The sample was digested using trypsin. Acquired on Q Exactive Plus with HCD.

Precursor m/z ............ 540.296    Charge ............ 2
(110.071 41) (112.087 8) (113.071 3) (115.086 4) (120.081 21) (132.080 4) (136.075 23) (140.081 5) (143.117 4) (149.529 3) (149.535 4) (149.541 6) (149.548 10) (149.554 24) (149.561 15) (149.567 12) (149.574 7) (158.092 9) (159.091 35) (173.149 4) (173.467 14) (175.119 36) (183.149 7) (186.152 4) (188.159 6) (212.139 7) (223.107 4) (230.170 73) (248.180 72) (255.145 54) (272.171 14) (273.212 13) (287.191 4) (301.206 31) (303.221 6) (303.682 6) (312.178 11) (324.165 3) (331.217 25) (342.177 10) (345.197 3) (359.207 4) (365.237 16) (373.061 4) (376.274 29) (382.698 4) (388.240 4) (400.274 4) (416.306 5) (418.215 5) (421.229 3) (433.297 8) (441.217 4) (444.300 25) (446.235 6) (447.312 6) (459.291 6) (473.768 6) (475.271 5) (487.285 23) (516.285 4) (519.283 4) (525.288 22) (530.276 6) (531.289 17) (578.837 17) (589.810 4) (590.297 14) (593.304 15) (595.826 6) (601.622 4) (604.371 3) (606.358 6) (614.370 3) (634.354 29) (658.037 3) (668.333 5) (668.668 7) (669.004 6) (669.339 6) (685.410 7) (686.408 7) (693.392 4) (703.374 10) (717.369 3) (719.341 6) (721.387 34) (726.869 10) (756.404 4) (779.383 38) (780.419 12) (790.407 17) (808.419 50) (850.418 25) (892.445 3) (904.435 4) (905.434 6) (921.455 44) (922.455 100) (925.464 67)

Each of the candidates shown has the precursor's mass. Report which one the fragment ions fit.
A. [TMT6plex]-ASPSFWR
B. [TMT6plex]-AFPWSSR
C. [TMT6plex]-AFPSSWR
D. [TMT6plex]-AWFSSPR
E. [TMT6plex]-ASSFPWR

Option: D; peptide: [TMT6plex]-AWFSSPR.

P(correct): 0.99
Annotation: 175.119 y1 +R, 272.171 y2 +P, 359.207 y3 +S, 446.235 y4 +S, 593.304 y5 +F, 779.383 y6 +W, 301.206 b1 +[TMT6plex]-A, 487.285 b2 +W, 634.354 b3 +F, 721.387 b4 +S, 808.419 b5 +S, 158.092 y1-NH3, 255.145 y2-NH3, 342.177 y3-NH3, 703.374 b4-H2O, 790.407 b5-H2O, 273.212 a1, 459.291 a2, 606.358 a3, 693.392 a4, 780.419 a5, 531.289 precursor-H2O++, 112.087 R-NH3 immonium, 120.081 F immonium, 159.091 W immonium, 230.170 whole tag